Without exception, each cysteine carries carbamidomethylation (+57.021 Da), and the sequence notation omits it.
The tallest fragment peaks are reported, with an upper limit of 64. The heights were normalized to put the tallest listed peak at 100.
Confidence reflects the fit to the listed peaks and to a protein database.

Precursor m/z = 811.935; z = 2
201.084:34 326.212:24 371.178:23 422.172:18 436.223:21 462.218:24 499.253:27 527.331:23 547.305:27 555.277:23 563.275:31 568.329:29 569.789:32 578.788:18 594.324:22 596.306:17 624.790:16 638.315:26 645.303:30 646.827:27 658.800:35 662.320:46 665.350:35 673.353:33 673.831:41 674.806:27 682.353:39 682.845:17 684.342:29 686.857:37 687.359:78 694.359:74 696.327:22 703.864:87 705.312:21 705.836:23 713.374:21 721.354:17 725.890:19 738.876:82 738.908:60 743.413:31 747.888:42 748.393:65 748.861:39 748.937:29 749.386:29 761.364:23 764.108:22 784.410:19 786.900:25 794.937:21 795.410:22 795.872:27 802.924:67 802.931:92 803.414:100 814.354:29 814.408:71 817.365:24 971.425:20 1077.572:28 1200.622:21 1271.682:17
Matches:
1) HLGQHFLKDESIAK	90%
Elemental formula: C73H115N21O21
Calculated monoisotopic mass: 1621.8576 Da
Explained intensity: 29%
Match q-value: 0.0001
Measured neutral mass: 1621.855 Da
Order not fixed by the main ion series: G3-Q4, H5-K8, E10-S11, I12-A13
Ions assigned: b4 (436.223), y5 (547.305), b5-H2O (555.277), y10^2 (594.324), b11-NH3^2 (638.315), y6-NH3 (645.303), b11^2 (646.827), y6 (662.320), y12^2 (686.857), b12-H2O^2 (694.359), b13^2 (738.876), y13^2 (743.413), prec-H2O^2 (802.931), prec-NH3^2 (803.414)

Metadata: The sample originates from Flavobacterium sp. F52. Sample conditions: strain: DSM2064 (UW101); material: whole cells; medium: minimal A medium with xyloglucan. Peptides were produced with trypsin as the protease. For these measurements the instrument was Orbitrap Fusion.